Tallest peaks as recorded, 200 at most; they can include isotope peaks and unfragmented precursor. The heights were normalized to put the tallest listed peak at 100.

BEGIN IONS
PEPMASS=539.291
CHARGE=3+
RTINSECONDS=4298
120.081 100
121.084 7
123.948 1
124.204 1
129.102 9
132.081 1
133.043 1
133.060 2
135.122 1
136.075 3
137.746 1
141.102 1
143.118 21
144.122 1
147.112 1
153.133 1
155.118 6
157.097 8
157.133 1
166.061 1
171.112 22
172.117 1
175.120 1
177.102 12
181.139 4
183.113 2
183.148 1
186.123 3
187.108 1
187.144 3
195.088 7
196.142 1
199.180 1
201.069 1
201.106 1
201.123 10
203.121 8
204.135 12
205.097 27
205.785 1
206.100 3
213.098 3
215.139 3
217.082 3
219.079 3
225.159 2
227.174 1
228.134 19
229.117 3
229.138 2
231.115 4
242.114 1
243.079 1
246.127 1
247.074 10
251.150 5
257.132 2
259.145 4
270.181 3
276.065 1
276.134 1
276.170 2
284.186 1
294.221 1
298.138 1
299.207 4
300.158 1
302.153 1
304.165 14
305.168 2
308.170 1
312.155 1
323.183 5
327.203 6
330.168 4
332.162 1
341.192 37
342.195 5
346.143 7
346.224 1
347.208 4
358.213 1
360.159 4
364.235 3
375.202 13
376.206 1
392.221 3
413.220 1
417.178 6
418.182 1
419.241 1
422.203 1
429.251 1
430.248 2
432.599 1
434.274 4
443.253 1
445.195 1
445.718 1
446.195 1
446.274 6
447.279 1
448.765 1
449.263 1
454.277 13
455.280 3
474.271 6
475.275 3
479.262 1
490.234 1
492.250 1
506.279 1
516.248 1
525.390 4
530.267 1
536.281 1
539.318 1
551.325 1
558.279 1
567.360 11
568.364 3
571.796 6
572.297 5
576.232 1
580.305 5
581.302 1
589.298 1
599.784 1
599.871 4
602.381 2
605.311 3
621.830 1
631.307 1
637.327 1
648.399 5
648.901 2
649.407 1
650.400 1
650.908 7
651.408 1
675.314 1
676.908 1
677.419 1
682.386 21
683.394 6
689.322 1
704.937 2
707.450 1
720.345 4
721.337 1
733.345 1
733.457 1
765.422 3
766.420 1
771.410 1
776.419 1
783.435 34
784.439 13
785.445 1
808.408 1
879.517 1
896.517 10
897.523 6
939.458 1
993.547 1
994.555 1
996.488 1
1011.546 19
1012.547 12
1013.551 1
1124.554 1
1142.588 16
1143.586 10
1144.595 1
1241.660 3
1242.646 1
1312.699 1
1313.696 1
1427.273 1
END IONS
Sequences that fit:
  FGVAVMDITDIIHGK	99%
Mods: none
Molecular formula: C73H118N18O21S
Theoretical neutral mass: 1614.8440 Da
From protein: Dedicator of cytokinesis protein 5 (DOCK5, Q9H7D0)
Ions assigned:
immonium F: 120.081
immonium F M+1: 121.084
y1-H2O+: 129.102
VA-CO internal: 143.118
VA-CO internal M+1: 144.122
y1+: 147.112
GV internal: 157.097
VA internal: 171.112
VA internal M+1: 172.117
a2+: 177.102
y2-H2O+: 186.123
y2-NH3+: 187.108
IT-CO internal: 187.144
HG internal: 195.088
II-CO internal: 199.180
DI-CO internal: 201.123
VM-CO internal: 203.121
y2+: 204.135
b2+: 205.097
b2+ M+1: 206.100
IT internal: 215.139
TD internal: 217.082
MD-CO internal: 219.079
II internal: 227.174
GVA internal: 228.134
DI internal: 229.117
GVA internal M+1: 229.138
VM internal: 231.115
MD internal: 247.074
IH internal: 251.150
VAV internal: 270.181
a3+: 276.170
y5++: 284.186
AVM internal: 302.153
b3+: 304.165
b3+ M+1: 305.168
IHG internal: 308.170
DIT-H2O internal: 312.155
y3-H2O+: 323.183
GVAV internal: 327.203
DIT internal: 330.168
y3+: 341.192
y3+ M+1: 342.195
VMD internal: 346.143
a4+: 347.208
MDI internal: 360.159
IIH internal: 364.235
b4+: 375.202
b4+ M+1: 376.206
y7++: 392.221
AVMD internal: 417.178
AVMD internal M+1: 418.182
ITDI internal: 443.253
DITD internal: 445.195
DITD internal M+1: 446.195
a5+: 446.274
a5+ M+1: 447.279
y8++: 448.765
y8++ M+1: 449.263
y4+: 454.277
y4+ M+1: 455.280
b5+: 474.271
b5+ M+1: 475.275
DIIH internal: 479.262
y9++: 506.279
y5+: 567.360
y5+ M+1: 568.364
y10++: 571.796
y10++ M+1: 572.297
b6+: 605.311
y6+: 682.386
y6+ M+1: 683.394
y7-H2O+: 765.422
y7-H2O+ M+1: 766.420
y7+: 783.435
y7+ M+1: 784.439
y7+ M+2: 785.445
y8+: 896.517
y8+ M+1: 897.523
y9+: 1011.546
y9+ M+1: 1012.547
y9+ M+2: 1013.551
y10+: 1142.588
y10+ M+1: 1143.586
y10+ M+2: 1144.595
y11+: 1241.660
y12+: 1312.699
y12+ M+1: 1313.696

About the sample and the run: Sample source (organism): Homo sapiens. Sample conditions: strain: HCA2-hTert; material: primary fibroblasts; genotype: ATG7 knockout; treatment: heavy SILAC labeling (13C6 Arg, 13C6 Lys); time: 2 days of labeling; medium: SILAC MEM with 15% dialyzed FBS; setting: confluent quiescent culture. The experiment used HCD for fragmentation.